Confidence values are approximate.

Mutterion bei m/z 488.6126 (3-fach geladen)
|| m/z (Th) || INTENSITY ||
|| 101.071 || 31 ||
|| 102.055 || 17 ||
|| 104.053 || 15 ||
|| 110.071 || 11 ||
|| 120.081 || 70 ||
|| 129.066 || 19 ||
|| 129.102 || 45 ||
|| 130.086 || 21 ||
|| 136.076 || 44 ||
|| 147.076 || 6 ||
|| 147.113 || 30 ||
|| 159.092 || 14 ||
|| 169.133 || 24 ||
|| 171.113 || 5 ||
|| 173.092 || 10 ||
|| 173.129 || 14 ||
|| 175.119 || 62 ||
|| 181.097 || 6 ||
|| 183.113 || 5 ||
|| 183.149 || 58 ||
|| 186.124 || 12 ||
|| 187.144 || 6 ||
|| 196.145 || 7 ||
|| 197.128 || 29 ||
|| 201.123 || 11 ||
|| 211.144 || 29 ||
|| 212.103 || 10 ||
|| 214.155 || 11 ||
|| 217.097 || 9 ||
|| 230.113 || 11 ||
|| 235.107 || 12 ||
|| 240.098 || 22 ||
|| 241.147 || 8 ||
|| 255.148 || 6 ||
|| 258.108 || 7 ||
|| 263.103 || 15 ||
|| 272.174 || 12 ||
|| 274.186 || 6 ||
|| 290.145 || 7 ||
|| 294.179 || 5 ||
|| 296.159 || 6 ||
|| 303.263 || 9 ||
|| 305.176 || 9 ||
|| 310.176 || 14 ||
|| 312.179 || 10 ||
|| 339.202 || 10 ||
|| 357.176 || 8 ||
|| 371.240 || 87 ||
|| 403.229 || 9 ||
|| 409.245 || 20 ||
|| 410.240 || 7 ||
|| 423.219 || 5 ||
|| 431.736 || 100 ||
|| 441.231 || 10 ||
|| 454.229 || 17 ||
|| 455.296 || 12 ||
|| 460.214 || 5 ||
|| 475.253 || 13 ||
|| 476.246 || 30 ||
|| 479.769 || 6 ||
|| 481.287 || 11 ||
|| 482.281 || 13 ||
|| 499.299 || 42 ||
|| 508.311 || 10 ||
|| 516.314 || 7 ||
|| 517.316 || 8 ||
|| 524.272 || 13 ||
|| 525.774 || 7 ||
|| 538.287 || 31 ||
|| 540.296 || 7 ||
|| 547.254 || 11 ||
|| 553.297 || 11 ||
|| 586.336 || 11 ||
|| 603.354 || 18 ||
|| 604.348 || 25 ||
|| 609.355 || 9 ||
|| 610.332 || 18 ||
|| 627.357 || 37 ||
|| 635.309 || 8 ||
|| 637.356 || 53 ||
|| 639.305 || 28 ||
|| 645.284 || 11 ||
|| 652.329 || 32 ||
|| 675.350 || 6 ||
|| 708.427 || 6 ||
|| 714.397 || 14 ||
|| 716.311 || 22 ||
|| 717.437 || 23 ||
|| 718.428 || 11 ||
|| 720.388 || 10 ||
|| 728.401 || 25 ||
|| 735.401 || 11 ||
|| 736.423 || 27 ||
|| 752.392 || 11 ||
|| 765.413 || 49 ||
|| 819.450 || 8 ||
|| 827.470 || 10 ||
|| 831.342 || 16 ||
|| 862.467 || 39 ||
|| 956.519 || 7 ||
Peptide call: VPPTLEVTQQPVR, probability 99%
Modified residues: none
Theoretical neutral mass: 1462.8144 Da
Error: +1.1 ppm
Share of listed intensity explained: 33%
Bond coverage: 10 of 12
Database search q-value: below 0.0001
Neutral mass: 1462.816 Da
Stretches of unproven order: V1-P2, T4-L5
Ions assigned:
ion	m/z
y1	175.119
y2	274.186
y3	371.240
y3++	186.124
y4	499.299
y5	627.357
y6	728.401
y7	827.470
y8	956.519
b2	197.128
b3	294.179
b5	508.311
b6	637.356
b7	736.423
y4-H2O	481.287
y4-NH3	482.281
y5-NH3	610.332
b8-H2O	819.450
a2	169.133
a7	708.427
PPT internal	296.159
PPTL internal	409.245
PTLE internal	441.231
PPTLE internal	538.287
imm. Q	101.071
imm. E	102.055

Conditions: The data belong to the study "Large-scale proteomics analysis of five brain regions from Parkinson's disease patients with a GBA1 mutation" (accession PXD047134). Sample: Homo sapiens. Recorded for this sample: material: brain tissue; clinical group: idiopathic Parkinson's disease. Digestion of the proteins employed trypsin. Spectra from Q Exactive HF, fragmentation method HCD.